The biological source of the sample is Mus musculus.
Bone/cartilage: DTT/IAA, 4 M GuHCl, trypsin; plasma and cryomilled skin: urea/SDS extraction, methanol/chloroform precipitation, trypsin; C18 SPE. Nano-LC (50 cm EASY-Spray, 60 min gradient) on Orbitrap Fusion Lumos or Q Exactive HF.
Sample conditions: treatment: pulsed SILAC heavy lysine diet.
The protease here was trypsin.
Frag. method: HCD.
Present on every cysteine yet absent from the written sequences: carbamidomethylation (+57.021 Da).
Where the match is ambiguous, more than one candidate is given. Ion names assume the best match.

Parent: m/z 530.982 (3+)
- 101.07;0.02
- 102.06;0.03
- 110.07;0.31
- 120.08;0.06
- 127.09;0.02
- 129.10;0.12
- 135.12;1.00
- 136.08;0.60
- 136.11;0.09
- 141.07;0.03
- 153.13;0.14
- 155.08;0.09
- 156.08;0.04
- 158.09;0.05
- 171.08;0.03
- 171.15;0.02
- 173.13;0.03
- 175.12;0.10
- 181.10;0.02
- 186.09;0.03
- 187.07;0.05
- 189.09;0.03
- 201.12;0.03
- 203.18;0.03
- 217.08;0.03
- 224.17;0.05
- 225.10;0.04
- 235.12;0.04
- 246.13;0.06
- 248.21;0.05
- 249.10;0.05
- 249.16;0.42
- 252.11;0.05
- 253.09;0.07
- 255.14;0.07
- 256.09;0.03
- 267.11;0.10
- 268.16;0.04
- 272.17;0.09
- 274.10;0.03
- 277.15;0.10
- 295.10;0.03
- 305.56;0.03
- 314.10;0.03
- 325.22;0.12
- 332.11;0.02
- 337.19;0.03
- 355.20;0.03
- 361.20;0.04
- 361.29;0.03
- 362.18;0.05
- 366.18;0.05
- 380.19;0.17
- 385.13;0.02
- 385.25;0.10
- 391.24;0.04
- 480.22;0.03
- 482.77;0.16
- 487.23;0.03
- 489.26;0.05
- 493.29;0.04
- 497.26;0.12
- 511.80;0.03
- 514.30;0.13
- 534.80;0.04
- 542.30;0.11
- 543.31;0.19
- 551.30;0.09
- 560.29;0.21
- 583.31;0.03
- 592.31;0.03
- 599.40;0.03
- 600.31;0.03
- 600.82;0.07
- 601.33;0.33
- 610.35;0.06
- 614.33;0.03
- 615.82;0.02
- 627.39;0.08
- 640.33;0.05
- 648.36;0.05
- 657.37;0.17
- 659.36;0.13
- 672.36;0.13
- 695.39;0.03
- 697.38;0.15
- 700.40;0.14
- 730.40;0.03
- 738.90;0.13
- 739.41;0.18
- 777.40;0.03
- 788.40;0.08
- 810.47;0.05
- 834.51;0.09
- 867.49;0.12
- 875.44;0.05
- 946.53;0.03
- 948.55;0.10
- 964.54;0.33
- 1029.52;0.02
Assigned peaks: Imm-E = 102.06; Imm-H = 110.07; y1-H2O = 135.12; y1-NH3 = 136.11; y1 = 153.13; y2 = 224.17; b2 = 248.21; int GDT-H2O = 256.09; int PGL = 268.16; int GDT = 274.10; y3 = 325.22; int PGLS = 355.20; b3 = 361.29; int IEH-H2O = 362.18; int IEH = 380.19; b7^2+ = 391.24; y10^2+ = 482.77; y14^3+ = 493.29; y5 = 497.26; int K[+6.0201]IEH = 514.30; y11-H2O^2+ = 542.30; y11^2+ = 551.30; a5 = 599.40; y6 = 610.35; y12^2+ = 615.82; b5 = 627.39; y13^2+ = 672.36; y7 = 697.38; y8 = 810.47; y9 = 867.49; y10-H2O = 946.53; y10 = 964.54
Peptide: IK[+6.0201]IEHPGLSIGDTAK[+6.0201] (confidence 0.99)
Modifications: a heavy SILAC label on K2 and a heavy SILAC label on K15
Molecular formula: C58[13C]12H119N19O22
Calculated mass: 1589.9180 Da
Explained intensity: 42%
From protein: High mobility group protein B2 (Hmgb2, P30681)
Observed mass: 1589.924 Da